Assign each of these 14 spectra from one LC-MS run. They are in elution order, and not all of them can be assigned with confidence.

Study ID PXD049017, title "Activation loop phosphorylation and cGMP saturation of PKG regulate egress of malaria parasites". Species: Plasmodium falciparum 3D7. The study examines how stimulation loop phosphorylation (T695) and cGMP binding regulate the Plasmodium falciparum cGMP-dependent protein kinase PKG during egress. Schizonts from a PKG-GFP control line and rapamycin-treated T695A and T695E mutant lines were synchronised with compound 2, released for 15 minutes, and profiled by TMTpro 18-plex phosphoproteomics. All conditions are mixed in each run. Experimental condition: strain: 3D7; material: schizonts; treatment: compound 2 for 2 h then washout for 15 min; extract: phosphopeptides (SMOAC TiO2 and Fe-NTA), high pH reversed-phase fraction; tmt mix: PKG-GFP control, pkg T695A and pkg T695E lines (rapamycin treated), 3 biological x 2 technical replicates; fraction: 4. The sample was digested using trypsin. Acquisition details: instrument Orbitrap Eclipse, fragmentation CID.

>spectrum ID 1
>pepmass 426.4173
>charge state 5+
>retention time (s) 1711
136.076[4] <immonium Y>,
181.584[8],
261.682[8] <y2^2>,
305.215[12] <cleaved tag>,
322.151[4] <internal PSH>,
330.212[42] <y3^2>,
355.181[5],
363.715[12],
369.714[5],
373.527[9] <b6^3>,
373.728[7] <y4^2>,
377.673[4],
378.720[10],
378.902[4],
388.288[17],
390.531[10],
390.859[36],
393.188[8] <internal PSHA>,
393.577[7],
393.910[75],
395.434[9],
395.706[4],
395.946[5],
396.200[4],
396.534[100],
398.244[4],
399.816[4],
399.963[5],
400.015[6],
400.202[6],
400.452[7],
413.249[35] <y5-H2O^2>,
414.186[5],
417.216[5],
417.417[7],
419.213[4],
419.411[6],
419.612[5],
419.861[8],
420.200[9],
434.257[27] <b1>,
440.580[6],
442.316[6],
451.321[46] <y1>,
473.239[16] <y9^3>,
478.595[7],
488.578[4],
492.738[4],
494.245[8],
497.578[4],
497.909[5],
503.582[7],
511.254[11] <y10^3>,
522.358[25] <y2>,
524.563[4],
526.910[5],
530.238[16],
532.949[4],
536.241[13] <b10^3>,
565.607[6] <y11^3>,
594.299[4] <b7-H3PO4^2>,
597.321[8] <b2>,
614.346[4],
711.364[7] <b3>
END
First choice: (tmtpro)-EYNHNRS(ph)PSHAK(tmtpro) (confidence 85%) or (tmtpro)-EYNHNRSPS(ph)HAK(tmtpro) (confidence 10%)
Too few site-determining ions to place the modification firmly.
Modifications: a TMTpro tag on the N-terminus, phosphorylation on S7 and a TMTpro tag on K12; Chemical formula: C76[13C]14H141N24[15N]4O29P; Precursor mass error: -0.3 ppm; Bonds covered: 8 of 11; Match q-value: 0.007

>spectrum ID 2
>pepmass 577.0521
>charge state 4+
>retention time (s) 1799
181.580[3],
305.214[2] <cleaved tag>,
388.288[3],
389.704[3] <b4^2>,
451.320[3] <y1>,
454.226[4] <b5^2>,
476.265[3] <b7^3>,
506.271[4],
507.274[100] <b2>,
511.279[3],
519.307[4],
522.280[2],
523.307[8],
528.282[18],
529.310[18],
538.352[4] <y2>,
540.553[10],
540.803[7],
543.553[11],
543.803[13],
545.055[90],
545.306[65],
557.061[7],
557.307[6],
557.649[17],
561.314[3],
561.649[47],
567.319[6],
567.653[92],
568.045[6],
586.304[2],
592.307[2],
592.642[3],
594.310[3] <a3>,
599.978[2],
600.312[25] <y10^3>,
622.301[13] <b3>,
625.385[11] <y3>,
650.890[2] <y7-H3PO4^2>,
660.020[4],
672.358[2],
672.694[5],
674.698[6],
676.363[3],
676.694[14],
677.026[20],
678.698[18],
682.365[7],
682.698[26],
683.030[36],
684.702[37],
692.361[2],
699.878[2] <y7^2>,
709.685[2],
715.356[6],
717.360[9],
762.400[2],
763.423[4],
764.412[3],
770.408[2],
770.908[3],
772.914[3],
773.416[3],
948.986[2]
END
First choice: (tmtpro)-SDDRESK(tmtpro)SS(ph)SSK(tmtpro) (confidence 60%) or (tmtpro)-SDDRESK(tmtpro)S(ph)SSSK(tmtpro) (confidence 30%) or (tmtpro)-SDDRES(ph)K(tmtpro)SSSSK(tmtpro) (confidence 5%)
Too few site-determining ions to place the modification firmly.

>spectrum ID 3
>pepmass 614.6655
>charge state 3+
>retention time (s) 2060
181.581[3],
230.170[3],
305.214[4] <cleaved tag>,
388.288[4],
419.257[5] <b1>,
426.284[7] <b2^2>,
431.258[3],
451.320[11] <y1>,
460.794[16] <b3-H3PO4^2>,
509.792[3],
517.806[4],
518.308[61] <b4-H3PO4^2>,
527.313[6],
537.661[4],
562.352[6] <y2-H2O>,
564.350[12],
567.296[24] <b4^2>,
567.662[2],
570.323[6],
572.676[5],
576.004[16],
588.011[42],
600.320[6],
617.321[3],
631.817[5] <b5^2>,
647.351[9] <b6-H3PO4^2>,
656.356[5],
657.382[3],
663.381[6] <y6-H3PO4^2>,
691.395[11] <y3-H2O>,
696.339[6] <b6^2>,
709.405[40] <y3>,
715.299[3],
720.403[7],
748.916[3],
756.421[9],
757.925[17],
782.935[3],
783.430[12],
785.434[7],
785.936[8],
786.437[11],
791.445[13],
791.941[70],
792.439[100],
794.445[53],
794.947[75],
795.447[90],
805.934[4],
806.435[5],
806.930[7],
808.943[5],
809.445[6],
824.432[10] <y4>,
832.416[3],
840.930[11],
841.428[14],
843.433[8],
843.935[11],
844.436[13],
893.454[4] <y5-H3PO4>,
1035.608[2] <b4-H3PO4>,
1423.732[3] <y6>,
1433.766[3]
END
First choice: (tmtpro)-NK(tmtpro)S(ph)DEEK(tmtpro) (confidence 95%)
Modifications: a TMTpro tag on the N-terminus, a TMTpro tag on K2, phosphorylation on S3 and a TMTpro tag on K7; Chemical formula: C57[13C]21H132N13[15N]6O28P; Precursor mass error: -0.4 ppm; Bonds covered: 6 of 6; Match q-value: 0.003

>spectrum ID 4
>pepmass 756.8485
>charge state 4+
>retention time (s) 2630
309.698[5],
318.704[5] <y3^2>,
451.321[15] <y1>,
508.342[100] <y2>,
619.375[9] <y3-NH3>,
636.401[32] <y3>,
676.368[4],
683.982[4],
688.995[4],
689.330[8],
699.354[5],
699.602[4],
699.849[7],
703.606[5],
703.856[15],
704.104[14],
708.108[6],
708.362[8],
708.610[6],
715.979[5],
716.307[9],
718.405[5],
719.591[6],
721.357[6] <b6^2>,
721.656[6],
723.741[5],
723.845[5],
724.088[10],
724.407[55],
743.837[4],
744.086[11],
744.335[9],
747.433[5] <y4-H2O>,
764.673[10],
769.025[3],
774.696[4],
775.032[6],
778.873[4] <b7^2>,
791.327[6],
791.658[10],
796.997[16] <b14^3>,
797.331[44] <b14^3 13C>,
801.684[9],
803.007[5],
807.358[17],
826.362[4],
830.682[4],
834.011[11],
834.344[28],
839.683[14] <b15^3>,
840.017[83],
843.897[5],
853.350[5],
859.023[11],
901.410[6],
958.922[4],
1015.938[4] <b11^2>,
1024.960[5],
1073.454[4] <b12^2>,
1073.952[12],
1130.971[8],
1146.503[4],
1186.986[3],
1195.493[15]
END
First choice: (tmtpro)-K(tmtpro)RVS(ph)S(ph)DDEDDDDNEQGK(tmtpro) (confidence 90%)
Modifications: a TMTpro tag on the N-terminus, a TMTpro tag on K1, phosphorylation on S4, phosphorylation on S5 and a TMTpro tag on K17; Chemical formula: C98[13C]21H195N27[15N]6O53P2; Precursor mass error: +2.3 ppm; Bonds covered: 7 of 16; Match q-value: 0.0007

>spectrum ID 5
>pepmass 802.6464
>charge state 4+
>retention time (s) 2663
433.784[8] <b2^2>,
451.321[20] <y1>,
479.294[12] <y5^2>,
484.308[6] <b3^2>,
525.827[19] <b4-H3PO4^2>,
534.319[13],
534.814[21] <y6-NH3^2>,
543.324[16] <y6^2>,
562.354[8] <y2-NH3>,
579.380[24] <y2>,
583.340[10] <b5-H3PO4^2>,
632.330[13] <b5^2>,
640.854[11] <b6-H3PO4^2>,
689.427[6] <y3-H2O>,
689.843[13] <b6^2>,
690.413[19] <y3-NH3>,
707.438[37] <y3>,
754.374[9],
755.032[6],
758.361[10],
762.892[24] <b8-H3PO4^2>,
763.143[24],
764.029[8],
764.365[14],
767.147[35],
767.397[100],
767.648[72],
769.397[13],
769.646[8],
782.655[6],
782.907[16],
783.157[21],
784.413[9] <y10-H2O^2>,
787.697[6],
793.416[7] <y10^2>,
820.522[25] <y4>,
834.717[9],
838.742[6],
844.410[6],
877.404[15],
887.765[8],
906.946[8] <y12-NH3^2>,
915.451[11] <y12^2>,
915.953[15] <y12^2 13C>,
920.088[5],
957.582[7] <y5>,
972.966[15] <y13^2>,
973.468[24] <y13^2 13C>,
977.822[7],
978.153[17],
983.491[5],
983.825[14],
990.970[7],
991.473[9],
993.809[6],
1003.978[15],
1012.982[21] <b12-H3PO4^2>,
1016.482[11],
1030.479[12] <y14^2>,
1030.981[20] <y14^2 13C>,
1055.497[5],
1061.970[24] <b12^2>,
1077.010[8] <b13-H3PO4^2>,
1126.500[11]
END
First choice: (tmtpro)-K(tmtpro)ETT(ph)DDEDEQQDQHLQQK(tmtpro) (confidence 90%) or (tmtpro)-K(tmtpro)ET(ph)TDDEDEQQDQHLQQK(tmtpro) (confidence 5%)
Too few site-determining ions to place the modification firmly.
Modifications: a TMTpro tag on the N-terminus, a TMTpro tag on K1, phosphorylation on T4 and a TMTpro tag on K18; Chemical formula: C112[13C]21H215N30[15N]6O52P; Precursor mass error: +0.5 ppm; Bonds covered: 12 of 17; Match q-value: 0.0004

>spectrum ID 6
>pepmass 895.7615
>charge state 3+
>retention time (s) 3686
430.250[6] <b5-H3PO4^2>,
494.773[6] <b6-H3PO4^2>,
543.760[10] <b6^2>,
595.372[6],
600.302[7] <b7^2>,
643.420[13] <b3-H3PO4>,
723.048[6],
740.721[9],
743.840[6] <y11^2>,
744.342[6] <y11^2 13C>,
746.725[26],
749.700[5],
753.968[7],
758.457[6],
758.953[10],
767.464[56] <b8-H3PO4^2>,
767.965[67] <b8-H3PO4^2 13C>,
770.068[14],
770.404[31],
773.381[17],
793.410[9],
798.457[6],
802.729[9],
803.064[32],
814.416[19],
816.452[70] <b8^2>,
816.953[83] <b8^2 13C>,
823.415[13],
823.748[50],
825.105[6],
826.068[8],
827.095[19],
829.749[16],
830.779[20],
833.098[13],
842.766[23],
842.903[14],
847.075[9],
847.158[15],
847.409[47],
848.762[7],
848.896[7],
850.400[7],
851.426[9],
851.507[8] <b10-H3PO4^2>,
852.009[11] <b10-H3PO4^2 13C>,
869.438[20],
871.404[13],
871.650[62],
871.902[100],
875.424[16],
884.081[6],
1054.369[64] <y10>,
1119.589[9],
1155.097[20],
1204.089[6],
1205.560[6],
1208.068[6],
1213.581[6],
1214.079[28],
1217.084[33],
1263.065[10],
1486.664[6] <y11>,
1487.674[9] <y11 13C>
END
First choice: (tmtpro)-RLS(ph)SEEIK(tmtpro)PAGC(cam)C(cam)SAAC(cam)T (confidence 50%) or (tmtpro)-RLSS(ph)EEIK(tmtpro)PAGC(cam)C(cam)SAAC(cam)T (confidence 40%)
Too few site-determining ions to place the modification firmly.

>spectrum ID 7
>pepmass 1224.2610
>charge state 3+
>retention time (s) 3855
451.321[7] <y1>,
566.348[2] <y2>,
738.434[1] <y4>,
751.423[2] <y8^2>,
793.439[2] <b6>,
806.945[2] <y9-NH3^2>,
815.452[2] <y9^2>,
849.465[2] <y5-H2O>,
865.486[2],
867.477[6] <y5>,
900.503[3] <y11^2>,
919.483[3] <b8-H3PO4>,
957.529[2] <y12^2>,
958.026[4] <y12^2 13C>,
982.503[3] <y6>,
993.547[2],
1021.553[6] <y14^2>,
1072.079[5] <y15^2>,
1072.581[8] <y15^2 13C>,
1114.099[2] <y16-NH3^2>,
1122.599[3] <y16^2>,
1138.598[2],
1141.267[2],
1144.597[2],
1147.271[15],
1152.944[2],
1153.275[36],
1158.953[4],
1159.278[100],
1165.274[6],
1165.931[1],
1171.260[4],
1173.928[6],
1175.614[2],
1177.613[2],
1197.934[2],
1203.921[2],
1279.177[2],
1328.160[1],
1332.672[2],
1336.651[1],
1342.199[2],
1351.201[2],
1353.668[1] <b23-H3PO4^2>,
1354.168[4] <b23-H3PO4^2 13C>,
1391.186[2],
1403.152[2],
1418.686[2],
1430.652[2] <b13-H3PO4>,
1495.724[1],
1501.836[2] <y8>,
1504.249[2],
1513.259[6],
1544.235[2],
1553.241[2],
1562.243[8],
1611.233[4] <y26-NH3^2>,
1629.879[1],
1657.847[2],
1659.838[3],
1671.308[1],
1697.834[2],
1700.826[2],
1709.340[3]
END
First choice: (tmtpro)-GASTTAGS(ph)TT(ph)GATTGANAVQSK(tmtpro)DETADK(tmtpro) (confidence 25%) or (tmtpro)-GASTTAGS(ph)T(ph)TGATTGANAVQSK(tmtpro)DETADK(tmtpro) (confidence 25%) or (tmtpro)-GASTTAGS(ph)TTGAT(ph)TGANAVQSK(tmtpro)DETADK(tmtpro) (confidence 20%) or (tmtpro)-GASTTAGST(ph)T(ph)GATTGANAVQSK(tmtpro)DETADK(tmtpro) (confidence 10%) or anything else (confidence 20%)
Too few site-determining ions to place the modification firmly.

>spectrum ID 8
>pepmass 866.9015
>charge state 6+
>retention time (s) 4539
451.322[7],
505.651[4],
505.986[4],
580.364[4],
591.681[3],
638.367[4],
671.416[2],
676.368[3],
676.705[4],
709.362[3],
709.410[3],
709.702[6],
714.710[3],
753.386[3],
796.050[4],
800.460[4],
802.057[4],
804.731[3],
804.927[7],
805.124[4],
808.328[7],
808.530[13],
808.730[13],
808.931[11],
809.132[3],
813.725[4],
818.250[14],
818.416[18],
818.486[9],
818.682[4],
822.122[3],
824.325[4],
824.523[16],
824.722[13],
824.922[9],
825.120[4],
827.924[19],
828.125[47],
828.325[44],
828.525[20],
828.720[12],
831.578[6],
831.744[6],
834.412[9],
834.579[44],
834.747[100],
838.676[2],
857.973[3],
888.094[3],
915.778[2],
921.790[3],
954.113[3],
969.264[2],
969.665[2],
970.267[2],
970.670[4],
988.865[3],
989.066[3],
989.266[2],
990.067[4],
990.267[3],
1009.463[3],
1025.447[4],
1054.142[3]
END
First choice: unassigned

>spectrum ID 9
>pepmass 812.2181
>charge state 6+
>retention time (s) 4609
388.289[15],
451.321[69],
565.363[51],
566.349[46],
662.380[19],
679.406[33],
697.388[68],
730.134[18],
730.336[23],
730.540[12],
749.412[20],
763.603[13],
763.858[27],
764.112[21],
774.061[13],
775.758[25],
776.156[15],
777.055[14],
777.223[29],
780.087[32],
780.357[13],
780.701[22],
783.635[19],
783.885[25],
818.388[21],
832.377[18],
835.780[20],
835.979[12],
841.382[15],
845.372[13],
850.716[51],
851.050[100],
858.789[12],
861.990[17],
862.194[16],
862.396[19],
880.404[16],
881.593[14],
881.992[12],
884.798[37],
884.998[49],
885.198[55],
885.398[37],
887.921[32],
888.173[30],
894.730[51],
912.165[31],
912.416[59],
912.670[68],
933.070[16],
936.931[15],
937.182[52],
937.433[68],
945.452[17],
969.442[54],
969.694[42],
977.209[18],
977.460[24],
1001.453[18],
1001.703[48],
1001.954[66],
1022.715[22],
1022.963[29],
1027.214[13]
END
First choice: no peptide assigned

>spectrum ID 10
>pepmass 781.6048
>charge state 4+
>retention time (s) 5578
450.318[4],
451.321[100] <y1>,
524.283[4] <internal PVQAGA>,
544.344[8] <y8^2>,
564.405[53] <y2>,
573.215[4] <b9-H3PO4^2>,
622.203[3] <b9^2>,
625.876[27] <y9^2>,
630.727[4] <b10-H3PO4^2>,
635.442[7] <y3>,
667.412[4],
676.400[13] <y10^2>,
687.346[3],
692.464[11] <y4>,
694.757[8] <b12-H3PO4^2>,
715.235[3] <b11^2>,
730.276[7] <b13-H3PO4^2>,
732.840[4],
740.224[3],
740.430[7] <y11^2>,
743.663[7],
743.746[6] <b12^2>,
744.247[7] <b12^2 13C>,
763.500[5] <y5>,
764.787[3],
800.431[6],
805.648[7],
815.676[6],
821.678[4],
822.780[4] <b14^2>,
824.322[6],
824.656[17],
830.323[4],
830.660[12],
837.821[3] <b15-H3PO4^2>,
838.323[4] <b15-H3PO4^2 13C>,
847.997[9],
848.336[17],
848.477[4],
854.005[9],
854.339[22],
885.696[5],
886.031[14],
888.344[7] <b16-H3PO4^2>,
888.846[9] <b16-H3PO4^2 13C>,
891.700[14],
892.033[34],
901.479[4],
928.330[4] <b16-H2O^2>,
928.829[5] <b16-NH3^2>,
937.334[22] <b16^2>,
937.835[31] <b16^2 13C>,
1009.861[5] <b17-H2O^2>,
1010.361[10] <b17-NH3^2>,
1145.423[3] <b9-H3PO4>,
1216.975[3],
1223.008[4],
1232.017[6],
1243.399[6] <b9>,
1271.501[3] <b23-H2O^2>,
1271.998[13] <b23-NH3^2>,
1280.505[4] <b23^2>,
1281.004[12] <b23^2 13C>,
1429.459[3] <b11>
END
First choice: (ac)-S(ph)DHEM(ox)YDNIDAGASQTYPVQAGAIK(tmtpro) (confidence 99%)
Modifications: acetylation on the N-terminus, phosphorylation on S1, oxidation on M5 and a TMTpro tag on K25; Chemical formula: C124[13C]7H201N32[15N]2O50PS; Precursor mass error: +1.2 ppm; Bonds covered: 12 of 24; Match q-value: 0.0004

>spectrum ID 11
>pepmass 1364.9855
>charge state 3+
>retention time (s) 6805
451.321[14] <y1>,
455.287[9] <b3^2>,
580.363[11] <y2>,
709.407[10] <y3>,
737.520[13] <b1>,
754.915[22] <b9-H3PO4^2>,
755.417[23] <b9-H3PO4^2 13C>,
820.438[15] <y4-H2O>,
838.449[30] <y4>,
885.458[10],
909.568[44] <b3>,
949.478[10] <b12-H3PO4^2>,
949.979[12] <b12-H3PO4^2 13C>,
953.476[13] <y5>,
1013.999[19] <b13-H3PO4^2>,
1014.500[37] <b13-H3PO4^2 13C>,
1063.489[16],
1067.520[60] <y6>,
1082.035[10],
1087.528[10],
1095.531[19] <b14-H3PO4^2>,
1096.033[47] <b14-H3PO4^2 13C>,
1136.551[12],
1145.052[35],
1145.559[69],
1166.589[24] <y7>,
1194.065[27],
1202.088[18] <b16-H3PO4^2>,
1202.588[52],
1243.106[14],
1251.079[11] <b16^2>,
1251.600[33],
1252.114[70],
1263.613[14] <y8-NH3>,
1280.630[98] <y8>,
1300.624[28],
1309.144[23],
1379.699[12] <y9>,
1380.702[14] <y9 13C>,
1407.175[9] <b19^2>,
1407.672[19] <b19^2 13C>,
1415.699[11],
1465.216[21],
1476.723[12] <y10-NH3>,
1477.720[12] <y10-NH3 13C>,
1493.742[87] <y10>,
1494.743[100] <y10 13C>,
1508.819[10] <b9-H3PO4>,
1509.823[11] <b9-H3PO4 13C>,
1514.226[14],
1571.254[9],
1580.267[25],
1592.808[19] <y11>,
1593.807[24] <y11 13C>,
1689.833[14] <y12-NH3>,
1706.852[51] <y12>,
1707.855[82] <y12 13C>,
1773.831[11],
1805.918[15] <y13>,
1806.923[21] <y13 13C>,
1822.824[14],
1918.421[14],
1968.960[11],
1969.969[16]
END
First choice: (tmtpro)-K(tmtpro)GDNTSLS(ph)DMEEEYVNVNVNVNDEEEK(tmtpro) (confidence 40%) or (tmtpro)-K(tmtpro)GDNTS(ph)LSDMEEEYVNVNVNVNDEEEK(tmtpro) (confidence 40%) or (tmtpro)-K(tmtpro)GDNT(ph)SLSDMEEEYVNVNVNVNDEEEK(tmtpro) (confidence 20%)
Too few site-determining ions to place the modification firmly.

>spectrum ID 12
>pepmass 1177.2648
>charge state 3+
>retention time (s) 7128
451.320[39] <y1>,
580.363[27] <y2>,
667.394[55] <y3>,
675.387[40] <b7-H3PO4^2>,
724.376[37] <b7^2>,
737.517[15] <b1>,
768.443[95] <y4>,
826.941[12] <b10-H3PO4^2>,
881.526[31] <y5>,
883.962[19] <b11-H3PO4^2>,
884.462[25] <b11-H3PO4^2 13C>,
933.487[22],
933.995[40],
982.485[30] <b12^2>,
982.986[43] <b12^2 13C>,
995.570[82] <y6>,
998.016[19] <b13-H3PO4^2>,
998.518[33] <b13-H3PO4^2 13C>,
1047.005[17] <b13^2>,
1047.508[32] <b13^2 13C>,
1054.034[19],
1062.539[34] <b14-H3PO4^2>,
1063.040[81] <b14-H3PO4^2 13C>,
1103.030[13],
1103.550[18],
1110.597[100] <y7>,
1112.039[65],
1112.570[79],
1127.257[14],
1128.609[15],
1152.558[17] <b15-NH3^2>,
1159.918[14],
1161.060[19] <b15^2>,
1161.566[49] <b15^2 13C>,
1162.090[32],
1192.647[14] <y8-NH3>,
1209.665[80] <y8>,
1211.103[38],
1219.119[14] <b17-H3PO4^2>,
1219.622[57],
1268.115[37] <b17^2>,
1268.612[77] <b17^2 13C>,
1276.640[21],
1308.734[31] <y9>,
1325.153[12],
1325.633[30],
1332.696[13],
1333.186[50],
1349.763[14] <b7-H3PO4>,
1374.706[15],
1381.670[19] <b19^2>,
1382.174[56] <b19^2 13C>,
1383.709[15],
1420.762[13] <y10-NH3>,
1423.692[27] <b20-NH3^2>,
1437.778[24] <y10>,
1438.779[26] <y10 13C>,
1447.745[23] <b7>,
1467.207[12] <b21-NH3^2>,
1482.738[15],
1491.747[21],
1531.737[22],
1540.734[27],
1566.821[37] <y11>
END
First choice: (tmtpro)-K(tmtpro)NS(ph)NTVDSSENVEEVVDNLTSEK(tmtpro) (confidence 50%) or (tmtpro)-K(tmtpro)NSNT(ph)VDSSENVEEVVDNLTSEK(tmtpro) (confidence 50%)
Too few site-determining ions to place the modification firmly.

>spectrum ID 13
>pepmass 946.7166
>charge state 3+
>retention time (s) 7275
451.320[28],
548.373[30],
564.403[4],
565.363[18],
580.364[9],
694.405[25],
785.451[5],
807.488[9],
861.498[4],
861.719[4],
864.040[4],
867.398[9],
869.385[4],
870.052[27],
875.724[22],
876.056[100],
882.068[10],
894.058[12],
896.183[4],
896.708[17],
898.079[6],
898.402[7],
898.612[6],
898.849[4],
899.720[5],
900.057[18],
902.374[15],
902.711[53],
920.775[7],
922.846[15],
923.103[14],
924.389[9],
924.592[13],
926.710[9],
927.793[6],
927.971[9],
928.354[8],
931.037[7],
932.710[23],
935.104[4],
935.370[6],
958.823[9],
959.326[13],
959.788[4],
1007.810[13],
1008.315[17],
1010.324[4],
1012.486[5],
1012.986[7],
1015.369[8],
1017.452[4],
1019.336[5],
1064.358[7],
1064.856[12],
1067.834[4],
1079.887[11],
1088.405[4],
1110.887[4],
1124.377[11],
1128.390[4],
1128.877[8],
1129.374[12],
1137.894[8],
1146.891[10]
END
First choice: not identified

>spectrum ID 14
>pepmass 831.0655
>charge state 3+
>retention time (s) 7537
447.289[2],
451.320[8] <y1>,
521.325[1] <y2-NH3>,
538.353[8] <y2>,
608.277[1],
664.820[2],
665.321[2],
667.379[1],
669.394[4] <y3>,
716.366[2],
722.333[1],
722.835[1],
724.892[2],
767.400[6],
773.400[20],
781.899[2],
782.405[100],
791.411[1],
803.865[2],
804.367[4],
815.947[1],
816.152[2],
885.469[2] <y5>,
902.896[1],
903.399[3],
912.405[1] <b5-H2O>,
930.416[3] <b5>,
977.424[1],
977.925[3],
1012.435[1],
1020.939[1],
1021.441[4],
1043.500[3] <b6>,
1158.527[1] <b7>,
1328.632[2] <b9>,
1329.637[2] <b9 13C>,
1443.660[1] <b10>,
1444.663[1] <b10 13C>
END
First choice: (tmtpro)-TDS(ph)EILDGLDYSEMSK(tmtpro) (confidence 75%) or (tmtpro)-T(ph)DSEILDGLDYSEMSK(tmtpro) (confidence 25%)
Too few site-determining ions to place the modification firmly.